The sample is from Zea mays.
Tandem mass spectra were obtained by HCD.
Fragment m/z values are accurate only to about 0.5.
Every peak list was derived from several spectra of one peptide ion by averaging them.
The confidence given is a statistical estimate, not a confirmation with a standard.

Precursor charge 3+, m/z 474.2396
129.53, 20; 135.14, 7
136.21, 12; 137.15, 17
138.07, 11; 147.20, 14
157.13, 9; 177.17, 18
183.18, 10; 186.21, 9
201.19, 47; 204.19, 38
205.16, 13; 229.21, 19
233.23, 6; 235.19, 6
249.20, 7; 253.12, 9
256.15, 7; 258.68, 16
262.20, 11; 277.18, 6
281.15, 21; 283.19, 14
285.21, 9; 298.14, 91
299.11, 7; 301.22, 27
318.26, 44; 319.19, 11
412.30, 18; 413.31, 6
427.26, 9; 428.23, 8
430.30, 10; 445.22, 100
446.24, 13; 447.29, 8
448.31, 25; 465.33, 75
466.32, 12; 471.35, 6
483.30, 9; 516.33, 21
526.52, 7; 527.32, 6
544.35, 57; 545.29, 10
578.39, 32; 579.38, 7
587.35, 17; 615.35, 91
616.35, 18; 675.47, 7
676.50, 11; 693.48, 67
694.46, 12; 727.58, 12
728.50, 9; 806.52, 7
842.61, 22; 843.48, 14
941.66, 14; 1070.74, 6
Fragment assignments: 147.20 (y1); 204.19 (y2); 318.26 (y3); 465.33 (y4); 233.23 (y4 2+); 578.39 (y5); 693.48 (y6); 806.52 (y7); 298.14 (b2); 445.22 (b3); 544.35 (b4); 615.35 (b5); 186.21 (y2-H2O); 301.22 (y3-NH3); 448.31 (y4-NH3); 675.47 (y6-H2O); 430.30 (y8-H2O 2+); 427.26 (b3-H2O); 516.33 (a4); 587.35 (a5); 446.24 (b3 isotope); 466.32 (y4 isotope); 545.29 (b4 isotope); 579.38 (y5 isotope); 616.35 (b5 isotope); 694.46 (y6 isotope)
Putative IDs:
#1 C(cam)HFVAIDIFNGK (confident, 99%)
PTMs: carbamidomethylation on C1
Calculated monoisotopic mass: 1419.6969 Da
Matched intensity: 64%
Backbone bonds with an ion: 10 of 11
Organism: Zea mays
Order taken from the database: C1-H2